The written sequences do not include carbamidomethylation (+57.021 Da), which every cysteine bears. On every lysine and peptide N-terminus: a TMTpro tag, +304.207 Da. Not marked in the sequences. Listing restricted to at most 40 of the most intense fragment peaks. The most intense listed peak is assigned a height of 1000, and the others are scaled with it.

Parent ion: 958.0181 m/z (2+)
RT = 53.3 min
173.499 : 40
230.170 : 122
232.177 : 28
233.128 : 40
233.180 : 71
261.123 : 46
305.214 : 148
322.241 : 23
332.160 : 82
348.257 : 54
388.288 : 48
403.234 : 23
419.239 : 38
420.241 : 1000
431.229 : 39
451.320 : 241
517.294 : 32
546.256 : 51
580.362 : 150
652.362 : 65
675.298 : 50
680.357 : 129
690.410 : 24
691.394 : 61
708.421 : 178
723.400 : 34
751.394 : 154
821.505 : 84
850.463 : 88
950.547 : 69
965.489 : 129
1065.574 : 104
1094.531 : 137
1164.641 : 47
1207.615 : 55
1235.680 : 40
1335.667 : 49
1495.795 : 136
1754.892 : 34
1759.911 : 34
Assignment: DPYAVDEIQEK (99%)
Mods: only the fixed ones | Theoretical neutral mass: 1914.0232 Da | Explained intensity: 87% | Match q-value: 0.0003 | Protein: Versican core protein (Vcan, D4A8Y6) | Neutral mass: 1914.022 Da | Order not shown by the fragments: none
Peak annotations: int PY-CO (233.128), int PY (261.123), cleaved tag (305.214), int PYA (332.160), b1 (420.241), int PYAV (431.229), y1 (451.320), b2 (517.294), int PYAVD (546.256), y2 (580.362), a3 (652.362), int PYAVDE (675.298), b3 (680.357), y3-H2O (690.410), y3-NH3 (691.394), y3 (708.421), a4 (723.400), b4 (751.394), y4 (821.505), b5 (850.463), y5 (950.547), b6 (965.489), y6 (1065.574), b7 (1094.531), y7 (1164.641), b8 (1207.615), y8 (1235.680), b9 (1335.667), y10 (1495.795)

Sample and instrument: The sample was sourced from Rattus norvegicus. Sample conditions: material: whole brain. Digestion: trypsin. MS/MS on Orbitrap Fusion, fragmentation by HCD.